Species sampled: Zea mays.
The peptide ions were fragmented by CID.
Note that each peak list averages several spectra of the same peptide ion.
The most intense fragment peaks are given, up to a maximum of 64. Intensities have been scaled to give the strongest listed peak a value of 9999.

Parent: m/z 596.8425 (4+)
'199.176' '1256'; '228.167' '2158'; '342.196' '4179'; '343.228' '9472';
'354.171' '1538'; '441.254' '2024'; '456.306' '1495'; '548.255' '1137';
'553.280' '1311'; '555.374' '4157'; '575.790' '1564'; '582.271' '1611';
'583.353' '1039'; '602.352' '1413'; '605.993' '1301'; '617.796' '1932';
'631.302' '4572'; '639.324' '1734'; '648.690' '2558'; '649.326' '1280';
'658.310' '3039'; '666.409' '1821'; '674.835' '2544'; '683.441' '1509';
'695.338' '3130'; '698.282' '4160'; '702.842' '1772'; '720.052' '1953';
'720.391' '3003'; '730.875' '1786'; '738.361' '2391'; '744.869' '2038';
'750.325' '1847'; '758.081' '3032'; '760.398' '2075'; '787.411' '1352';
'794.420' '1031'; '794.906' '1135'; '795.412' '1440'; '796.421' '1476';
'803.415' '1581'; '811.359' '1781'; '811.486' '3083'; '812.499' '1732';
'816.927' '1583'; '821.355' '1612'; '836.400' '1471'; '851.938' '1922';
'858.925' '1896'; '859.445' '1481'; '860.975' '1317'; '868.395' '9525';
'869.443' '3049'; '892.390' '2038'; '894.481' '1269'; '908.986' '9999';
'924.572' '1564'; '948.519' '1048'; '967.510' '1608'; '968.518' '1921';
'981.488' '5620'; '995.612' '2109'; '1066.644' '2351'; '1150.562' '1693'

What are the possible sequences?
- LLDVKPGGAAVC(cam)HAALGAQVIPVK, 99%

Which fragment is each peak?
a2 (199.176), y2-18 (228.167), b3 (342.196), y3 (343.228), int(PGGAA) (354.171), y4 (456.306), y5 (555.374), y12^2 (602.352), y19^3 (605.993), y20^3 (648.690), b6 (666.409), y6 (683.441), y22^3 (720.052), y22^3 iso1 (720.391), b15^2 (730.875), b16^2 (787.411), y16-17^2 (794.420), y8 (811.486), y8 iso1 (812.499), y9 (924.572), y10 (995.612), y11 (1066.644)

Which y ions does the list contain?
y3, y4, y5, y6, y8, y9, y10, y11, y12, y19, y20 and y22.

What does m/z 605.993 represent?
The annotation at m/z 605.993 is y19^3, which stands for the last 19 residues (PGGAAVCHAALGAQVIPVK), charge 3+.

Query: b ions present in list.
b3, b6, b15 and b16.